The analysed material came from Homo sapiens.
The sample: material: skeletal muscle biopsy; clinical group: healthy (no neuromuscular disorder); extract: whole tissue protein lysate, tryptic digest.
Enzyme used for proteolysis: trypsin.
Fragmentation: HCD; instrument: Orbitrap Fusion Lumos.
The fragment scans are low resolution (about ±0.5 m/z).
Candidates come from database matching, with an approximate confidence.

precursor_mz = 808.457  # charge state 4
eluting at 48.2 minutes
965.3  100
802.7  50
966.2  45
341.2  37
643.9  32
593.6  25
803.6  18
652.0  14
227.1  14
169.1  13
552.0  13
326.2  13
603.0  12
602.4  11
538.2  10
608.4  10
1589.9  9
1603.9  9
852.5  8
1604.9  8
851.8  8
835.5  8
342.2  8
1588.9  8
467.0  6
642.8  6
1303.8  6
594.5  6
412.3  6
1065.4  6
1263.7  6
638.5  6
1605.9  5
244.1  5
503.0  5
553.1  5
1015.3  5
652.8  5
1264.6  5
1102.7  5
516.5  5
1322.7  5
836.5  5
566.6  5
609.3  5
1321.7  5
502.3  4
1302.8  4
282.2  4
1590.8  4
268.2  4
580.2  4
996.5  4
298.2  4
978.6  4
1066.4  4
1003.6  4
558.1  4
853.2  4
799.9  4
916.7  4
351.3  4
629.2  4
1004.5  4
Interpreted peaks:
- 169.1: b2
- 227.1: y2-NH3
- 244.1: y2
- 282.2: b3
- 341.2: y3
- 412.3: y4
- 467.0: b9²⁺
- 502.3: b10²⁺
- 552.0: b11²⁺
- 593.6: b12-H2O²⁺
- 602.4: b12²⁺
- 608.4: y6
- 609.3: y6 M+1
- 643.9: y18³⁺
- 652.0: b13²⁺
- 802.7: y15²⁺
- 835.5: b8
- 836.5: b8 M+1
- 852.5: y16²⁺
- 916.7: y17²⁺
- 965.3: y18²⁺
- 978.6: y9
- 1003.6: b10
- 1065.4: y20²⁺
- 1102.7: b11
- 1302.8: b13
- 1603.9: y15
- 1604.9: y15 M+1
Possible peptides: {"APIKKPEAPAVTVPEVPQEAAEKEIPVAPPK": "99%"}
PTMs: none
Formula: C148H244N36O44
Matched intensity: 62%
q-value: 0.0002
Protein: Isoform 12 of Titin (TTN, Q8WZ42-12)
Taxon: Homo sapiens
Measured neutral mass: 3229.799 Da